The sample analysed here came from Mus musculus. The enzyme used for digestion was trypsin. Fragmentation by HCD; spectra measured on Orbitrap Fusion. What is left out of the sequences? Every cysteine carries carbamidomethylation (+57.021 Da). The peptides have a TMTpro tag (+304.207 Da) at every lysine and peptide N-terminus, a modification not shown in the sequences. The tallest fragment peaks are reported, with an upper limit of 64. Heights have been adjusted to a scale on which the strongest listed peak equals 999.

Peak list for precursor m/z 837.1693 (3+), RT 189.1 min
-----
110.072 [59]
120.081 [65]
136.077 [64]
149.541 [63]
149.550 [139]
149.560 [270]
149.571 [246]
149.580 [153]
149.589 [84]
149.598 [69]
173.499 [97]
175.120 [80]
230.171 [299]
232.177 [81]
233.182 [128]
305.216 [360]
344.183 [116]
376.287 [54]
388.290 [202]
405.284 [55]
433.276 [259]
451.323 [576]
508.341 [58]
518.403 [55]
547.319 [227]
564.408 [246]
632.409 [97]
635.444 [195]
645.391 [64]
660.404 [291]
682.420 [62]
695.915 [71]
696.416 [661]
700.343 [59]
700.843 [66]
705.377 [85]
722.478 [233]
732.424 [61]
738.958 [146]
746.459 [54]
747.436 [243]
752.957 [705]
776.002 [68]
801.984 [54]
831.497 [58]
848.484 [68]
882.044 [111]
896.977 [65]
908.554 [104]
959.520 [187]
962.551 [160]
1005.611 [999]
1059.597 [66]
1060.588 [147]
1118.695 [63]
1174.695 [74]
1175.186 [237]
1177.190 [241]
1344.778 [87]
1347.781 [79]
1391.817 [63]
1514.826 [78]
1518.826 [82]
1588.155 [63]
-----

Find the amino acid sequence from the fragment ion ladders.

The precursor m/z of 837.1693 at charge 3+ translates to a neutral mass of 2508.486 Da.

Stepping through the y ions from the C-terminus, beginning from water plus a proton (19.018):
y1 451.323: +432.305 = K(+304.21)
y2 564.408: +113.085 = L/I
y3 635.444: +71.036 = A
y4 722.478: +87.034 = S
y5 908.554: +186.076 = W
y6 1005.611: +97.057 = P
y7 1118.695: +113.084 = L/I
Remaining mass between the last y ion and MH+: 1390.80 = a gap, not read here

b series | from N-terminus | start H+ (1.007):
b1 433.276: +432.269 = Q with the terminal +304.21
b2 547.319: +114.043 = N
b3 660.404: +113.085 = L/I
b4 747.436: +87.032 = S
b6 959.520: +212.084 = a gap that could be D + P
b7 1391.817: +432.297 = K(+304.21)

From these steps alone: QNLS(212.084 Da)KLPWSALK. L stands for leucine or isoleucine, which have the same mass.

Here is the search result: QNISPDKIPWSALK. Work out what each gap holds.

212.084: PD, 212.080 by calculation
Whole peptide: calculated 2508.489 Da, measured 2508.486.

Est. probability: 0.99
Assigned peaks: [(451.323, "y1"), (564.408, "y2"), (635.444, "y3"), (722.478, "y4"), (908.554, "y5"), (1005.611, "y6"), (1118.695, "y7"), (776.002, "y8(2+)"), (882.044, "y10(2+)"), (433.276, "b1"), (547.319, "b2"), (660.404, "b3"), (747.436, "b4"), (959.520, "b6"), (1391.817, "b7"), (696.416, "b7(2+)"), (752.957, "b8(2+)"), (405.284, "a1"), (632.409, "a3"), (831.497, "p-NH3(3+)"), (645.391, "internal PDK"), (732.424, "internal SPDK"), (305.216, "intact tag")]